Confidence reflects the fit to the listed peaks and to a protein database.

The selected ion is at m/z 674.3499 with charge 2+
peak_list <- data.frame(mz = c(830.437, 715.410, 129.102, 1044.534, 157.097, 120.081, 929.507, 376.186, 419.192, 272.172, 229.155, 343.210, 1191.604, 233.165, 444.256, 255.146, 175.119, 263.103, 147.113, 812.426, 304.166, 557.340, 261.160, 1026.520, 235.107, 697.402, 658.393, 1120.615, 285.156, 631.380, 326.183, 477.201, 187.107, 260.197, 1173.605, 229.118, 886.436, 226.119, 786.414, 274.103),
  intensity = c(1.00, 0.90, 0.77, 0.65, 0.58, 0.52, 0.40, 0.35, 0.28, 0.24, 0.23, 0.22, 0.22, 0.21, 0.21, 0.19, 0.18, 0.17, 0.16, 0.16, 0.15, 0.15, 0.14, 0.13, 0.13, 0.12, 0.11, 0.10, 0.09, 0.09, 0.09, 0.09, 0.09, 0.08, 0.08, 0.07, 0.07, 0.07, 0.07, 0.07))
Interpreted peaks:
175.119: y1 +R
272.172: y2 +P
343.210: y3 +A
444.256: y4 +T
557.340: y5 +L
658.393: y6 +T
715.410: y7 +G
830.437: y8 +D
929.507: y9 +V
1044.534: y10 +D
1191.604: y11 +F
157.097: b1 +[+43.0058]-L
304.166: b2 +F
419.192: b3 +D
255.146: y2-NH3
326.183: y3-NH3
697.402: y7-H2O
812.426: y8-H2O
1026.520: y10-H2O
886.436: b8-H2O
129.102: a1
235.107: int(FD-CO)
263.103: int(FD)
274.103: int(DGT)
477.201: int(FDVD)
120.081: imm F
Possible identities: {"[+43.0058]-LFDVDGTLTAPR": "high"}
Modifications: carbamylation on the N-terminus
Elemental formula: C59H94N16O20
Calculated mass: 1346.6830 Da
Precursor mass error: +1.6 ppm
Matched intensity: 81%
Backbone bonds with an ion: 11 of 11
Species: Homo sapiens
Neutral mass: 1346.685 Da
Residues the ladder does not order: none

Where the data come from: Species sampled: Homo sapiens. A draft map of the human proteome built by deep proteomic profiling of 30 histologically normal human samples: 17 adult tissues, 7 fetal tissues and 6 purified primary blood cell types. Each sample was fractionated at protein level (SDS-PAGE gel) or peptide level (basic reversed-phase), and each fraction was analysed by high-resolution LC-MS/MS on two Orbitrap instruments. The sample: clinical group: histologically normal; time: adult; material: monocytes; extract: basic reversed-phase peptide fractionation; method: basic reversed-phase fractionation, LTQ Orbitrap Elite; fraction: 25. The peptide ions were fragmented by HCD.